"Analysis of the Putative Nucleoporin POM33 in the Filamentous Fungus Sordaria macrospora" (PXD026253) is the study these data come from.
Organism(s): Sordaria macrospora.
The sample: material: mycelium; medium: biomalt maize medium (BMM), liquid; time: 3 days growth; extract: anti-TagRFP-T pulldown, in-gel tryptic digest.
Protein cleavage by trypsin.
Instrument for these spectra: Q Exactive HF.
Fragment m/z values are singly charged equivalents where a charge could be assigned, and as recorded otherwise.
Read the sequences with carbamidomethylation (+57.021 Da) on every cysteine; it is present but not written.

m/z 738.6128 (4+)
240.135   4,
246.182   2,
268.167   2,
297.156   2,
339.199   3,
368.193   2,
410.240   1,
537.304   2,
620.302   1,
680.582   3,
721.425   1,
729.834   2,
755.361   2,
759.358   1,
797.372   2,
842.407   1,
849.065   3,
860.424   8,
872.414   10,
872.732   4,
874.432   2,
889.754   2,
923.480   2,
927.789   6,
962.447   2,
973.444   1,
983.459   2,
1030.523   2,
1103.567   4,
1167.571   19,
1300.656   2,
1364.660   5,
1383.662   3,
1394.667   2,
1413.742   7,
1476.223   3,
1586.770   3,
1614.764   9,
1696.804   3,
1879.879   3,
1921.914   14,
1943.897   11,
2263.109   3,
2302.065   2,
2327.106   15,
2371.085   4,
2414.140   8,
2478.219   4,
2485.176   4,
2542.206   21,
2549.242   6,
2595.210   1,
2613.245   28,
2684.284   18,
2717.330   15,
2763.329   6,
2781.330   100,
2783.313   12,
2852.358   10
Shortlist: none found
Observed mass: 2950.422 Da